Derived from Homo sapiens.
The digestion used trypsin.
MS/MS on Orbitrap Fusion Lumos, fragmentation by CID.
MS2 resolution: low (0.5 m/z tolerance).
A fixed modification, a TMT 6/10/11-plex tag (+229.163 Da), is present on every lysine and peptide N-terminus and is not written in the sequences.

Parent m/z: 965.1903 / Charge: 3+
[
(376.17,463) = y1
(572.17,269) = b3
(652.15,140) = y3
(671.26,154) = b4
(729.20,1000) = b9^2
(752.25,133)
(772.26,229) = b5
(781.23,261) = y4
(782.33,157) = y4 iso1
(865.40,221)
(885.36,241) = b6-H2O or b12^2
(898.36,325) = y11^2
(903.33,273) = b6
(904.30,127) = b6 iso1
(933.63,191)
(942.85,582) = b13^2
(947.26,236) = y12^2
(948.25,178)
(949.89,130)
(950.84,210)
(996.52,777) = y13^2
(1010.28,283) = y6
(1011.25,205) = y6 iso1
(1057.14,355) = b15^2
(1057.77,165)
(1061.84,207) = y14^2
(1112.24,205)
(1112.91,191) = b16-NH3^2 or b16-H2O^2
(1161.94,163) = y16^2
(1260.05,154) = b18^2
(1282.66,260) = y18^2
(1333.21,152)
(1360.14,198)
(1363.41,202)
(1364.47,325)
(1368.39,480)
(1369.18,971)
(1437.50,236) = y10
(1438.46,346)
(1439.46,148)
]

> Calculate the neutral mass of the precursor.
In daltons, 2892.549, from (m/z − 1.00728) × 3.

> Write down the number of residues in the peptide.
Residues: 19.

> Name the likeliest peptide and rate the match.
1) TLQVTMPVKPTNDNDEFEK | 99%

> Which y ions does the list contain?
y1, y3, y4, y6, y10, y11, y12, y13, y14, y16 and y18.

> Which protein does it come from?
Tudor domain-containing protein 3 (TDRD3, Q9H7E2), residues 114 to 132.

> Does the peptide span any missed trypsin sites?
No.